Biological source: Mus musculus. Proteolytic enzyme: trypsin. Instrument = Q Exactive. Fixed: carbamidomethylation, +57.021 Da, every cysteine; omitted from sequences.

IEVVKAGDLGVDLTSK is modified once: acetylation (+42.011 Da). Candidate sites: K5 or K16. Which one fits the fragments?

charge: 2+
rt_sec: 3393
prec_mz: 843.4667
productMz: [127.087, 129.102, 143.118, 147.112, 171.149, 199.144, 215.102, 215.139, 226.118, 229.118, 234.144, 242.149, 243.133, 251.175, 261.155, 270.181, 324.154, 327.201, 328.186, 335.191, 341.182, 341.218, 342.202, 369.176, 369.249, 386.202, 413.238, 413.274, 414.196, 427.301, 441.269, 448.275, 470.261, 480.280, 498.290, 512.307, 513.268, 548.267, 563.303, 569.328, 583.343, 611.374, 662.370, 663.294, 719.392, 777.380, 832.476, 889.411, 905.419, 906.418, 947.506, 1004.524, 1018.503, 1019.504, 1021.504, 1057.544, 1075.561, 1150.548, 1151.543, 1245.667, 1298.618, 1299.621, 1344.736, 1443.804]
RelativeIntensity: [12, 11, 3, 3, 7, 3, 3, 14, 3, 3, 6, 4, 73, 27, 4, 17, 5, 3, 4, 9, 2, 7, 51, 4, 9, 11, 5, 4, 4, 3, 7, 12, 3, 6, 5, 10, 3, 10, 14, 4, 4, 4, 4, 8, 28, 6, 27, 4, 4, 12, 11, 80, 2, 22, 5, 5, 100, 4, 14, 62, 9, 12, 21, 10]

The residue carrying it is K5: IEVVK[Acetyl]AGDLGVDLTSK. Placement on K5 fits y7 at 719.392, y10 at 1004.524 and y11 at 1075.561; placement on K16 does not.

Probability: 99%
Peak labels: 1075.56 -> y11, 1004.52 -> y10, 243.13 -> b2, 1245.67 -> y12, 342.20 -> b3, 719.39 -> y7, 832.48 -> y8, 1344.74 -> y13, 270.18 -> internal VK[Acetyl], 563.30 -> y5, 215.14 -> a2, 448.28 -> y4, 129.10 -> y1-H2O, 947.51 -> y9, 1443.80 -> y14, 335.19 -> y3, 369.25 -> internal VVK[Acetyl], 171.15 -> internal VV-CO, 341.22 -> internal VK[Acetyl]A, 441.27 -> b4, 234.14 -> y2, 1057.54 -> y11-H2O, 498.29 -> internal EVVK[Acetyl], 414.20 -> internal K[Acetyl]AGD, 413.27 -> a4, 328.19 -> internal EVV, 611.37 -> b5, 242.15 -> internal K[Acetyl]A, 662.37 -> y6, 143.12 -> imm(K(ac)), 215.10 -> internal VD, 147.11 -> y1, 199.14 -> internal VV, 229.12 -> internal EV